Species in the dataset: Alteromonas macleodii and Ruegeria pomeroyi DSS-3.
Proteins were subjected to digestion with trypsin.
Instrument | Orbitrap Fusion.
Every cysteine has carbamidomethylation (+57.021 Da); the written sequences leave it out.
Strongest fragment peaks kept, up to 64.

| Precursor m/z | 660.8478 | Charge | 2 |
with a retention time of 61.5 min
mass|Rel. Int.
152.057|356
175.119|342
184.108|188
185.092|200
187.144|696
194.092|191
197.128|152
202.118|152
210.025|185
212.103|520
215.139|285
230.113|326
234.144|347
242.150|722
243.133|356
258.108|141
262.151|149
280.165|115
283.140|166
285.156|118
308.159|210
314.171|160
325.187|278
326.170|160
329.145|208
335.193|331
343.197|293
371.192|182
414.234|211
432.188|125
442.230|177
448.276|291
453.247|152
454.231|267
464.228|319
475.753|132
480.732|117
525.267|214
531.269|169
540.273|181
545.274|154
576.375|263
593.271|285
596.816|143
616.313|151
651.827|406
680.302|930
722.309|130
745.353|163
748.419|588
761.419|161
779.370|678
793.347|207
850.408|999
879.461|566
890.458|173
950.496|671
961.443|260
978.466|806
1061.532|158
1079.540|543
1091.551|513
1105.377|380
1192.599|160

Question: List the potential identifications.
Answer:
1. GAIEAMGDKITSK: 99%

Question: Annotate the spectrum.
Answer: 234.144 y2; 242.150 b3; 314.171 internal AIE; 335.193 y3; 371.192 b4; 414.234 a5; 432.188 internal MGDK; 442.230 b5; 448.276 y4; 475.753 y9 2+; 531.269 y10-H2O 2+; 540.273 y10 2+; 576.375 y5; 596.816 y11 2+; 748.419 y7; 879.461 y8; 950.496 y9; 1061.532 y10-H2O; 1079.540 y10
Probably mixed in: QTIQAVSESAMR (2+, m/z 660.83): 175.119 y1; 230.113 b2; 343.197 b3; 464.228 y4; 593.271 y5; 680.302 y6; 779.370 y7; 850.408 y8; 978.466 y9; 1091.551 y10; 1192.599 y11